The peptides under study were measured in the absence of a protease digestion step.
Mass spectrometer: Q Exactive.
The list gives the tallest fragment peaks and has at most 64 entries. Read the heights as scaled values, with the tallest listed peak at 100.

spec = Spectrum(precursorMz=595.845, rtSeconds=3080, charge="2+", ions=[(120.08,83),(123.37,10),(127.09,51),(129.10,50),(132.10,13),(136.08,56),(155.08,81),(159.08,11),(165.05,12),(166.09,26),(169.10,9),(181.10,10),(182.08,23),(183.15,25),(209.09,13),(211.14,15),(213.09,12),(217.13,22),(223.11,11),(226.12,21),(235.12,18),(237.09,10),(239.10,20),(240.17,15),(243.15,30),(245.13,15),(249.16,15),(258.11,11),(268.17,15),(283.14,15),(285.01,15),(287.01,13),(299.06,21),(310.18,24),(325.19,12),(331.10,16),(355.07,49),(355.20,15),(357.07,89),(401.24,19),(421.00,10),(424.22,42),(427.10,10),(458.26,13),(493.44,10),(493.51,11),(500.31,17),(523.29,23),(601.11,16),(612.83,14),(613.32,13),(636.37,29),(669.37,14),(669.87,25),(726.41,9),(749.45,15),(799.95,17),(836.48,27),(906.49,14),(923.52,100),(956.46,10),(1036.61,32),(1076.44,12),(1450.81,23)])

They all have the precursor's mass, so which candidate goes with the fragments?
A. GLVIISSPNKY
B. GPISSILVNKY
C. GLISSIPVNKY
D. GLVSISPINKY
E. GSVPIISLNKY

GPISSILVNKY, listed as B.

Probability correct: 99%
Identified fragments: 182.08 -> y1, 310.18 -> y2, 424.22 -> y3, 523.29 -> y4, 636.37 -> y5, 749.45 -> y6, 836.48 -> y7, 923.52 -> y8, 1036.61 -> y9, 155.08 -> b2, 268.17 -> b3, 355.20 -> b4, 906.49 -> y8-17, 127.09 -> a2, 240.17 -> a3, 401.24 -> int ISSI, 136.08 -> Imm-Y